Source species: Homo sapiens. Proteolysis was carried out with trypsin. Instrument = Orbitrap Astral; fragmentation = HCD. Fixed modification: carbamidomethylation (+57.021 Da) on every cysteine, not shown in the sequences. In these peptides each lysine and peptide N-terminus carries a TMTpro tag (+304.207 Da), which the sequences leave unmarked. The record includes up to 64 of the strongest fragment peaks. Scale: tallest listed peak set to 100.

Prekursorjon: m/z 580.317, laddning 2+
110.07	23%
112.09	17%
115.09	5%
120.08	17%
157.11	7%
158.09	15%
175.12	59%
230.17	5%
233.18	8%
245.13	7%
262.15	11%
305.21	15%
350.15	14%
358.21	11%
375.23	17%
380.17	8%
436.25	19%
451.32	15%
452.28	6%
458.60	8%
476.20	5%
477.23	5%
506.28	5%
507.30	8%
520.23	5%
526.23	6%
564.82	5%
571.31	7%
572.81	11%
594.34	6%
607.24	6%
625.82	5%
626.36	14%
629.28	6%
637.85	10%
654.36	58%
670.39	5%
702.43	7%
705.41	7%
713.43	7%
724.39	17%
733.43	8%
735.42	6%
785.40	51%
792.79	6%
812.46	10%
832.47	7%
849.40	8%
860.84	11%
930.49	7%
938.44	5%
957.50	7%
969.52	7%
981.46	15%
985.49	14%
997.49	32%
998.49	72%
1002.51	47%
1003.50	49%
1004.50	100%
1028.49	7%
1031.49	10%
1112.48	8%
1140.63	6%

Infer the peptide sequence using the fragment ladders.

The uncharged mass of the precursor at m/z 580.317 (2+) is 1158.619 Da.

For the y series, read from the C-terminus and start from water plus a proton (19.018):
y1 175.12: +156.10 = R
y2 262.15: +87.03 = S
y3 375.23: +113.08 = L/I
y4 506.28: +131.05 = M
y6 724.39: +218.11 = tentatively A + F, order unknown
Taking the last y ion from MH+ leaves 435.24 = M with the terminal +304.21

Starting from a proton (1.007), the b series reads from the N-terminus:
b1 436.25: +435.24 = M with the terminal +304.21
b2 507.30: +71.05 = A
b3 654.36: +147.06 = F
b4 785.40: +131.04 = M
The gap from the last b ion to the whole peptide (MH+, less water) is 356.22, which corresponds to an unassigned stretch

The match is the peptide MAFMISR. Its calculated mass is 1158.621 Da. The masses do not tell L from I, so that choice is not read from the ladders.

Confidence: firm
Assigned peaks: Imm-R-NH3 (112.09); Imm-F (120.08); y1-H2O (157.11); y1-NH3 (158.09); y1 (175.12); y2-NH3 (245.13); y2 (262.15); cleaved tag (305.21); internal AFM (350.15); y3-NH3 (358.21); y3 (375.23); b1 (436.25); y4 (506.28); b2 (507.30); parent-H2O++ (571.31); a3 (626.36); b3 (654.36); y6 (724.39); b4 (785.40)